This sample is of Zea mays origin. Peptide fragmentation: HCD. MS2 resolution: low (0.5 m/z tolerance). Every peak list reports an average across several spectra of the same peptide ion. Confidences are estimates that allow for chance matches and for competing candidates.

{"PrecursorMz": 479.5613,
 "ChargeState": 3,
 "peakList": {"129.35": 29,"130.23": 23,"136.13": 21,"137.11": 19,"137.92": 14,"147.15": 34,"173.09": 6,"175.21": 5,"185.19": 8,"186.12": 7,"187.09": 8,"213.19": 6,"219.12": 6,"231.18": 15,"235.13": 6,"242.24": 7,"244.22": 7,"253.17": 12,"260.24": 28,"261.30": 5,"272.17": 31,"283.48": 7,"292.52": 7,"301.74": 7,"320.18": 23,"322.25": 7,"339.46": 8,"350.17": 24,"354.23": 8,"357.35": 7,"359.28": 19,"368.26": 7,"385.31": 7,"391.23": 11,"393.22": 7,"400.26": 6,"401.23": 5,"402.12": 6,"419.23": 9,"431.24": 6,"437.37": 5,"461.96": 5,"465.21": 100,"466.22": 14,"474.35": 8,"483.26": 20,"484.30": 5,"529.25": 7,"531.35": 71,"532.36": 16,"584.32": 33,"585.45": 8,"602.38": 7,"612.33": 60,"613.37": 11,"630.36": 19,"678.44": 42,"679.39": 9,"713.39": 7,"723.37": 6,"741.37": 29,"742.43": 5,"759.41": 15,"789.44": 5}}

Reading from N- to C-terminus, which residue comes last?
Lysine (K)

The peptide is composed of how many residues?
12 residues.

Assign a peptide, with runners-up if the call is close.
#1 ETHDFEFGDVLK | 0.99

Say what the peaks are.
147.15 y1, 213.19 b2-H2O, 231.18 b2, 260.24 y2, 350.17 b3-H2O, 359.28 y3, 368.26 b3, 465.21 b4-H2O, 466.22 b4-H2O 13C, 474.35 y4, 483.26 b4, 484.30 b4 13C, 531.35 y5, 532.36 y5 13C, 612.33 b5-H2O, 613.37 b5-H2O 13C, 630.36 b5, 678.44 y6, 679.39 y6 13C, 741.37 b6-H2O, 742.43 b6-H2O 13C, 759.41 b6, 789.44 y7-H2O

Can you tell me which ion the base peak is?
The peak at m/z 465.21 belongs to b4-H2O, i.e. the first 4 residues (ETHD), charge 1+ after loss of water.

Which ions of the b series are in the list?
b2, b3, b4, b5 and b6.

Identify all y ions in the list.
y1, y2, y3, y4, y5 and y6.

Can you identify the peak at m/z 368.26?
The ion b3 accounts for m/z 368.26: the first 3 residues (ETH), charge 1+.